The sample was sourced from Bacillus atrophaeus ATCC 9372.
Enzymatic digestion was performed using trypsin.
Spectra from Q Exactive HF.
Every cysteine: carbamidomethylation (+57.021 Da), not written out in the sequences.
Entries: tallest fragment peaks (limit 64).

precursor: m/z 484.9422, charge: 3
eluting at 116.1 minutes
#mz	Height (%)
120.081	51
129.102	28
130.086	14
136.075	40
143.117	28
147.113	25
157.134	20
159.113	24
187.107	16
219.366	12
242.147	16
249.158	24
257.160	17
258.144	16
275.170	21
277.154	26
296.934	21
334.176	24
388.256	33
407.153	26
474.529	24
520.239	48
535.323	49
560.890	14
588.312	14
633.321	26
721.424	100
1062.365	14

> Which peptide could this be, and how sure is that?
1. LYENIVSVFLQK [99%]

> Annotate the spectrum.
y1 at 147.113, y2 at 275.170, y3 at 388.256, y4 at 535.323, y6 at 721.424, b2 at 277.154, b4 at 520.239, b5 at 633.321, y1-H2O at 129.102, y1-NH3 at 130.086, y2-H2O at 257.160, y2-NH3 at 258.144, a2 at 249.158, internal-VS-CO at 159.113, internal-VS at 187.107, internal-LQ at 242.147, internal-SVF at 334.176, internal-YEN at 407.153, Imm-F at 120.081, Imm-Y at 136.075

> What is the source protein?
Glycosyltransferase (BATR1942_14760, A0ABM5M178), residues 89 to 100.